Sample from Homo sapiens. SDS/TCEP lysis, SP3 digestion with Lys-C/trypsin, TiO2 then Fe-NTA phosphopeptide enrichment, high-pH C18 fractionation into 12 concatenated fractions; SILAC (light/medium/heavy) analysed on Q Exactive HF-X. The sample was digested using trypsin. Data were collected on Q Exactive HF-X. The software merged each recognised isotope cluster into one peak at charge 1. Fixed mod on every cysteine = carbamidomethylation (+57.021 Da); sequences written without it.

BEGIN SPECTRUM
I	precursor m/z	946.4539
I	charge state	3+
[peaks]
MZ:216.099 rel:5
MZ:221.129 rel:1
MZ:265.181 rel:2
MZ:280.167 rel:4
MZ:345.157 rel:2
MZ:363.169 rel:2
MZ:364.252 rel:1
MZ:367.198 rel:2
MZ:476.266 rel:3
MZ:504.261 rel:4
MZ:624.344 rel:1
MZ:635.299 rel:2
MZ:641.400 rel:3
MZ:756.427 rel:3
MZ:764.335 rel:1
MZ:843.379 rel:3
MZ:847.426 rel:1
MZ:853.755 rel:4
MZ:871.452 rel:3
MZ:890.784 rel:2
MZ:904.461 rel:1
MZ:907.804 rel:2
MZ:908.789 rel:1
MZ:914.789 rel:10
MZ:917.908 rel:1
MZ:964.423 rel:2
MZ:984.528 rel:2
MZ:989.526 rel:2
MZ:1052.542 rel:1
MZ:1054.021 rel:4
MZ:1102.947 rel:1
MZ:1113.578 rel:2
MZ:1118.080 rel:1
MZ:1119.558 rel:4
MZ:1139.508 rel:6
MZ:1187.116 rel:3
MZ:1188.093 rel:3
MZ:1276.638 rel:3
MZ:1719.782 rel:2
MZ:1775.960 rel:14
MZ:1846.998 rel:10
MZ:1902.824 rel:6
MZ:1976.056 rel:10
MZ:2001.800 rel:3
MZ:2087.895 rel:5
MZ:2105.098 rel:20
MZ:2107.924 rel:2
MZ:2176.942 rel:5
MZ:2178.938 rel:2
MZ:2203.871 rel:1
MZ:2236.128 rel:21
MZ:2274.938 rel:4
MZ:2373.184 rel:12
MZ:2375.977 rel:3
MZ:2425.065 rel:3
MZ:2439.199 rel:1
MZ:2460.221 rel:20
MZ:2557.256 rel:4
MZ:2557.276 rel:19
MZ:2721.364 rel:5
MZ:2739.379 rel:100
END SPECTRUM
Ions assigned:
624.344 → y6
1775.960 → y15
1846.998 → y16 +A
1976.056 → y17 +E
2105.098 → y18 +E
2236.128 → y19 +M
2373.184 → y20 +H
1187.116 → y20^2+
2460.221 → y21 +S
2557.256 → y22 +P
280.167 → b3-H3PO4
367.198 → b4-H3PO4
504.261 → b5-H3PO4
635.299 → b6-H3PO4
764.335 → b7-H3PO4
964.423 → b9-H3PO4
Peptide candidates:
* S[+79.9663]LPSHMEEAPNVFQLYQR[+6.0201]PTSASR[+6.0201]	high, 90%
Molecular formula: C107[13C]12H186N35O41PS
Calculated mass: 2836.3406 Da
Mass error: -0.3 ppm
Intensity explained: 35%
Cleavages seen: 9 of 23
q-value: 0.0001
Protein match: Intermembrane lipid transfer protein VPS13D (VPS13D, Q5THJ4)
Taxon: Homo sapiens
Measured neutral mass: 2836.340 Da